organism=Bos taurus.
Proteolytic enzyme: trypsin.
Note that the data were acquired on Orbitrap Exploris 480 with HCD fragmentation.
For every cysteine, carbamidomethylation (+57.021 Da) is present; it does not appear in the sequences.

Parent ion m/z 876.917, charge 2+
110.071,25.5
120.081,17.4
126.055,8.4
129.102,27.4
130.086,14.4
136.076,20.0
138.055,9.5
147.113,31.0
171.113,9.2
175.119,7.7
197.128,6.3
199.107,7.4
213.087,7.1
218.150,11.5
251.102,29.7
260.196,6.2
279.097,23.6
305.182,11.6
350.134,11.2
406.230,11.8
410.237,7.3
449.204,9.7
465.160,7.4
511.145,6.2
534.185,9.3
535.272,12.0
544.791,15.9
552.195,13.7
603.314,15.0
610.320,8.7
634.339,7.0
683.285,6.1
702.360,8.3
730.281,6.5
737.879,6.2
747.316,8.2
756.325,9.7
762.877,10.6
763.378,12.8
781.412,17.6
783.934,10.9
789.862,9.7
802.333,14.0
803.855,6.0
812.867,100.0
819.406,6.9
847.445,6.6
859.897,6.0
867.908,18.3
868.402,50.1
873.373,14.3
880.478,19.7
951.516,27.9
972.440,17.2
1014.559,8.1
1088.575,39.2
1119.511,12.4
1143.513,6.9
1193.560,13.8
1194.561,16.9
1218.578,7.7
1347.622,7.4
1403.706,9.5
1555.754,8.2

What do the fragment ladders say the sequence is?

For the precursor at m/z 876.917 in charge state 2+, the neutral mass is 1751.819 Da.

The y ions, taken from the C-terminus, build up from water plus a proton (19.018):
y1 147.113: +128.095 = K
y2 218.150: +71.037 = A
y3 305.182: +87.032 = S
y4 406.230: +101.048 = T
y5 535.272: +129.042 = E
y6 634.339: +99.067 = V
y7 781.412: +147.073 = F
y8 880.478: +99.066 = V
y9 951.516: +71.038 = A
y10 1088.575: +137.059 = H
y ion 1403.706: +315.131 = a gap (could be E + W, in either order)
What remains between the final y ion and the whole peptide (MH+)? 349.12 = residues left unassigned

Beginning at a proton (1.007), read the b ions from the N-terminus:
b2 279.097: +278.090 = a gap (could be D + Y, or F + M, or M + M(+15.99), in either order)
b3 350.134: +71.037 = A
b4 465.160: +115.026 = D
b5 552.195: +87.035 = S
b7 802.333: +250.138 = a gap (could be H + L/I, in either order)
b8 873.373: +71.040 = A
b9 972.440: +99.067 = V
b10 1119.511: +147.071 = F
b11 1218.578: +99.067 = V
b12 1347.622: +129.044 = E

Given the precursor mass, the b ion at 552.195 and the y ion at 1088.575 break bonds that are 113.06 apart: L/I

What the steps support is (278.090 Da)ADSLHAVFVETSAK; they leave the rest open. I and L are not distinguished.

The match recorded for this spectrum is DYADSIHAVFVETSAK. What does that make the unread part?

278.090 = DY (calculated 278.090)
The whole peptide comes to 1751.837 Da, against 1751.819 measured.

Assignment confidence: 90%
Fragment annotation: 110.071 is imm. H; 120.081 is imm. F; 129.102 is y1-H2O; 130.086 is y1-NH3; 136.076 is imm. Y; 147.113 is y1; 171.113 is internal AV; 218.150 is y2; 251.102 is a2; 279.097 is b2; 305.182 is y3; 350.134 is b3; 406.230 is y4; 465.160 is b4; 534.185 is b5-H2O; 535.272 is y5; 544.791 is y10^2+; 552.195 is b5; 634.339 is y6; 702.360 is y13^2+; 737.879 is y14^2+; 781.412 is y7; 802.333 is b7; 819.406 is y15^2+; 873.373 is b8; 880.478 is y8; 951.516 is y9; 972.440 is b9; 1088.575 is y10; 1119.511 is b10; 1218.578 is b11; 1347.622 is b12; 1403.706 is y13